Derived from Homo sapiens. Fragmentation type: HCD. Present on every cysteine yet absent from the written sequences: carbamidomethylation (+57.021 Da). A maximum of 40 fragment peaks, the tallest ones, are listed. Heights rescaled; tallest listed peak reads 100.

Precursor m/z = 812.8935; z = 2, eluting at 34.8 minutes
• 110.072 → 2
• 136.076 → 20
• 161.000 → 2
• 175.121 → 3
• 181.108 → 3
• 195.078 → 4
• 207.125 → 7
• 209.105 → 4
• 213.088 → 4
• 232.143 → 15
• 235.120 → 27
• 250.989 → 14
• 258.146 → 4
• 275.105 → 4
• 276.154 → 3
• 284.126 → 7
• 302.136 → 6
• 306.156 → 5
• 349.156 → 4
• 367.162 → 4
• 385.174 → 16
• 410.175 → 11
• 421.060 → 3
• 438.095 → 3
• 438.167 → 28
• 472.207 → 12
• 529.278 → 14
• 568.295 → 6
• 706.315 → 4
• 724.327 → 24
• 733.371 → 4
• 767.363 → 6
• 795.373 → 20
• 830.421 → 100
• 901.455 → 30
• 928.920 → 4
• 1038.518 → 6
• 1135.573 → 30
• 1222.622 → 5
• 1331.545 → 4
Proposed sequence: [+42.0106]-TSATSPHAPGFPAEGR
Chance of being right: 99%
Modified residues: acetylation on the N-terminus
Formula: C70H105N21O24
Intensity explained: 75%
Backbone bonds with an ion: 10 of 15
From protein: tRNA:m(4)X modification enzyme TRM13 homolog (TRMT13, Q9NUP7)
Protein's organism: Homo sapiens
Assignments: 830.421 y8, 1135.573 y11, 901.455 y9, 235.120 int(PH), 724.327 b7, 795.373 b8, 385.174 b4-18, 232.143 y2, 529.278 y5, 472.207 b5-18, 284.126 b3-18, 207.125 int(PH-28), 1038.518 y10, 568.295 y11(2+), 302.136 b3, 1222.622 y12, 306.156 int(PHA), 213.088 b2-18, 209.105 int(HA), 706.315 b7-18, 733.371 y7, 175.121 y1, 181.108 int(HA-28), 110.072 H immonium